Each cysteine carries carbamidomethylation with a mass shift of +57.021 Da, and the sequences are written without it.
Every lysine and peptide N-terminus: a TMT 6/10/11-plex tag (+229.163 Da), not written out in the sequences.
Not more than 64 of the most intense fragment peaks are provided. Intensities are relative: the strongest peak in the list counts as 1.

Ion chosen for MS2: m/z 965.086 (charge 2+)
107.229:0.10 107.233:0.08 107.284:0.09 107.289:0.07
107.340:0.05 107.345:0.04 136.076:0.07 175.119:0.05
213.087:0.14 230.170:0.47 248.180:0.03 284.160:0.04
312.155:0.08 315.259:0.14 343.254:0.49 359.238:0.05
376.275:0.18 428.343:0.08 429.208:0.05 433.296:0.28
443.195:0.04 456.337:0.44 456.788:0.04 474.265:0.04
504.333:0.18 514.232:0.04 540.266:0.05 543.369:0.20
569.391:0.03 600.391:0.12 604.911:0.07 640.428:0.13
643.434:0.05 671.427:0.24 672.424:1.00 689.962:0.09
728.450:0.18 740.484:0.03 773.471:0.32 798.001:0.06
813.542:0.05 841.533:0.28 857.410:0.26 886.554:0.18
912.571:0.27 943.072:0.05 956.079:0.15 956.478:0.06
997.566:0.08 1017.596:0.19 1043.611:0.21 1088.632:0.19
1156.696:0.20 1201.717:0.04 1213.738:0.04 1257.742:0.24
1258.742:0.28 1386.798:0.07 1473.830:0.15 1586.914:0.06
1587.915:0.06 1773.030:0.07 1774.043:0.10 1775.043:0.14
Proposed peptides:
  LISGAGLAMLTPAAGK 0.50
  LLSGAGLAMLTPAAGK 0.50
Leucine and isoleucine cannot be told apart here.
Measured neutral mass: 1928.157 Da
Peak annotations under the best match: whole tag (230.170), a1 (315.259), b1 (343.254), y1 (376.275), a2 (428.343), y2 (433.296), b2 (456.337), y3 (504.333), b3 (543.369), b4 (600.391), a5 (643.434), b5 (671.427), y5 (672.424), b6 (728.450), y6 (773.471), a7 (813.542), b7 (841.533), y7 (886.554), b8 (912.571), parent-H2O(2+) (956.079), y8 (1017.596), b9 (1043.611), y9 (1088.632), b10 (1156.696), y10 (1201.717), b11 (1257.742), y11 (1258.742), y13 (1386.798), y14 (1473.830), y15 (1586.914), y15+i (1587.915)

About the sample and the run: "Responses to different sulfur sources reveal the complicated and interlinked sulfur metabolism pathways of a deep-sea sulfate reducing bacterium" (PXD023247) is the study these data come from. The material is from Oceanidesulfovibrio marinus. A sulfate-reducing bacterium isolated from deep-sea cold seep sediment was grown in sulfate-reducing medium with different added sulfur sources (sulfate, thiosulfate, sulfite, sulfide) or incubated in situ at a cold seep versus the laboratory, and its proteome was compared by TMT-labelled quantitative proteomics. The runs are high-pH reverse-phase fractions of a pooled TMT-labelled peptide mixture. Recorded for this sample: run type: fraction series; strain: CS1; material: cells. Protein cleavage by trypsin. Precursors were fragmented using HCD; instrument: Q Exactive Plus.